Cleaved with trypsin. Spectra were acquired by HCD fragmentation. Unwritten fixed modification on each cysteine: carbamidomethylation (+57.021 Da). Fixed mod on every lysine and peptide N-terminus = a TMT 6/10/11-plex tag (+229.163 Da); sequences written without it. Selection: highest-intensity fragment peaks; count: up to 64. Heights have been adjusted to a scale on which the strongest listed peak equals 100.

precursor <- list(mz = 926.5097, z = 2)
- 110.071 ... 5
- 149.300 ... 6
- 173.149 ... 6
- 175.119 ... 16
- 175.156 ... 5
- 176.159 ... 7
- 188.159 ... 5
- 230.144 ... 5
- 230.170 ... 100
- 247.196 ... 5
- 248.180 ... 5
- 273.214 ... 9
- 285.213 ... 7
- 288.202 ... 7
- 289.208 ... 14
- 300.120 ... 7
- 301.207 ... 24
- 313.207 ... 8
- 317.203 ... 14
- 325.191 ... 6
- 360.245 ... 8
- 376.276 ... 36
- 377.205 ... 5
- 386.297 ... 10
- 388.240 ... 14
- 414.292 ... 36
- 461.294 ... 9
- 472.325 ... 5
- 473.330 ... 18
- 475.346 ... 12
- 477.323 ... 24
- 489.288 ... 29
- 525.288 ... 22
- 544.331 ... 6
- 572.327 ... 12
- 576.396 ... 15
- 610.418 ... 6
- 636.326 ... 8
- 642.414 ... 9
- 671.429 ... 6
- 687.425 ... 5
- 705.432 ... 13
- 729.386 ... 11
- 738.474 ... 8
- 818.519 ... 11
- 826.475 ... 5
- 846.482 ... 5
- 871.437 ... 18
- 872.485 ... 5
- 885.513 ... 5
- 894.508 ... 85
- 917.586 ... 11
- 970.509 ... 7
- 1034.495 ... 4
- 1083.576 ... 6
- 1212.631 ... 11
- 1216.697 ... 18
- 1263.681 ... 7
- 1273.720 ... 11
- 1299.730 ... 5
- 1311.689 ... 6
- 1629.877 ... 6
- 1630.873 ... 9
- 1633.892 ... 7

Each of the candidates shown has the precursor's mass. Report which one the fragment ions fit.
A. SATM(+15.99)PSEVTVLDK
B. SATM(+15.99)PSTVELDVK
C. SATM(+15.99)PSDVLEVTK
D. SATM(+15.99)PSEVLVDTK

Choice C, SATM(+15.99)PSDVLEVTK.

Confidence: secure, 99%
What each peak is: 230.170 intact tag; 289.208 a1; 300.120 internal PSD; 317.203 b1; 360.245 a2; 376.276 y1; 388.240 b2; 461.294 a3; 477.323 y2; 489.288 b3; 572.327 b4-CH4SO; 576.396 y3; 636.326 b4; 687.425 y4-H2O; 705.432 y4; 818.519 y5; 871.437 b7-CH4SO; 894.508 p-CH4SO^2; 917.586 y6; 970.509 b8-CH4SO; 1034.495 b8; 1212.631 b10-CH4SO; 1216.697 y9; 1299.730 y10-CH4SO